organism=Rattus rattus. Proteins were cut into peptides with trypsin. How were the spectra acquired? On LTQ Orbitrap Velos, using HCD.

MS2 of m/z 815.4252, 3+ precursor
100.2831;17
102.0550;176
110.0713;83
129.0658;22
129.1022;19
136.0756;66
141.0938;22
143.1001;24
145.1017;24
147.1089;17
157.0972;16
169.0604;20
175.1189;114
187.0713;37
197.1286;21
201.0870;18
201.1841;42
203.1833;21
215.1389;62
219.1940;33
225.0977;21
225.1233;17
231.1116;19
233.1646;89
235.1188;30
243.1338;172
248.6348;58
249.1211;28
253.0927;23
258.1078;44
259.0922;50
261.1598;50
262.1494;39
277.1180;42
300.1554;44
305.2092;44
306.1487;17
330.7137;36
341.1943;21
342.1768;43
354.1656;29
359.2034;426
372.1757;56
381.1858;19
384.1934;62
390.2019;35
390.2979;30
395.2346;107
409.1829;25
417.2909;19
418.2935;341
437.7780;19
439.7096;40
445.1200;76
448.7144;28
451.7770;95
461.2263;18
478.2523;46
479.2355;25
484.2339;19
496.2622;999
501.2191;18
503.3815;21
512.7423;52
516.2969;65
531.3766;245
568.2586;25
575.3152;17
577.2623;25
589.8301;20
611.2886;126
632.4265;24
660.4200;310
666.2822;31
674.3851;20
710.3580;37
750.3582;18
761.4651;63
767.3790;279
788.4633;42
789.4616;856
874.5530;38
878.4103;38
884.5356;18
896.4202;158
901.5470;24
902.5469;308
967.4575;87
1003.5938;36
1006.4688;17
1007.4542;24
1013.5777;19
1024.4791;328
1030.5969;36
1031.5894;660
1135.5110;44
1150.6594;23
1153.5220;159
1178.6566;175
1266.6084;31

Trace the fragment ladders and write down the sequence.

The neutral mass is 2443.254 Da for the 3+ precursor at m/z 815.4252.

Here is the y series, read from the C-terminus and starting from water plus a proton (19.018):
y1 175.1189: +156.1011 = R
y2 262.1494: +87.0305 = S
y3 359.2034: +97.0540 = P
y4 496.2622: +137.0588 = H
y5 611.2886: +115.0264 = D
y6 710.3580: +99.0694 = V
y7 767.3790: +57.0210 = G
y8 896.4202: +129.0412 = E
y9 967.4575: +71.0373 = A
y10 1024.4791: +57.0216 = G
y11 1153.5220: +129.0429 = E
y12 1266.6084: +113.0864 = L/I
From: last y ion; to: whole peptide (MH+); difference: 1177.65 = an unassigned stretch

b series from the N-terminal end, starting value H+ (1.007):
b1 418.2935: +417.2862 = L/I with the terminal +304.21
b2 531.3766: +113.0831 = L/I
b3 660.4200: +129.0434 = E
b4 789.4616: +129.0416 = E
b5 902.5469: +113.0853 = L/I
b6 1031.5894: +129.0425 = E
b7 1178.6566: +147.0672 = F

The spectrum matches (+304.21)-LLEEIEFLEGAEGVDHPSR, whose calculated mass is 2443.254 Da. Telling L from I takes more than these masses.

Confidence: near certain
Peak annotations: imm. E (102.0550) | imm. H (110.0713) | int GA (129.0658) | int GV-CO (129.1022) | int GV (157.0972) | int EG-H2O (169.0604) | y1 (175.1189) | int EG (187.0713) | int AE (201.0870) | int LE-CO (215.1389) | int DH-CO (225.0977) | int LE-H2O (225.1233) | int FL-CO (233.1646) | int HP (235.1188) | int LE (243.1338) | y4^2 (248.6348) | int EF-CO (249.1211) | int DH (253.0927) | int EGA (258.1078) | int EE (259.0922) | int FL (261.1598) | y2 (262.1494) | int EF (277.1180) | int LEG (300.1554) | whole tag (305.2092) | y5^2 (306.1487) | y3-H2O (341.1943) | y3-NH3 (342.1768) | int LEE-H2O (354.1656) | y3 (359.2034) | int LEE (372.1757) | y7^2 (384.1934) | int IEF (390.2019) | a1 (390.2979) | int GVDH (409.1829) | b1 (418.2935) | y8-H2O^2 (439.7096) | y8^2 (448.7144) | y4-H2O (478.2523) | y4-NH3 (479.2355) | y9^2 (484.2339) | y4 (496.2622) | int EEIE (501.2191) | a2 (503.3815) | y10^2 (512.7423) | b2 (531.3766) | y11-H2O^2 (568.2586) | y11^2 (577.2623) | y5 (611.2886) | a3 (632.4265) | b3 (660.4200) | y6 (710.3580) | y7-NH3 (750.3582) | a4 (761.4651) | y7 (767.3790) | b4 (789.4616) | a5 (874.5530) | y8-H2O (878.4103) | b5-H2O (884.5356) | y8 (896.4202) | b5 (902.5469) | y9 (967.4575) | a6 (1003.5938) | y10-H2O (1006.4688) | y10-NH3 (1007.4542) | b6-H2O (1013.5777) | y10 (1024.4791) | b6 (1031.5894) | y11-H2O (1135.5110) | a7 (1150.6594) | y11 (1153.5220) | b7 (1178.6566) | y12 (1266.6084)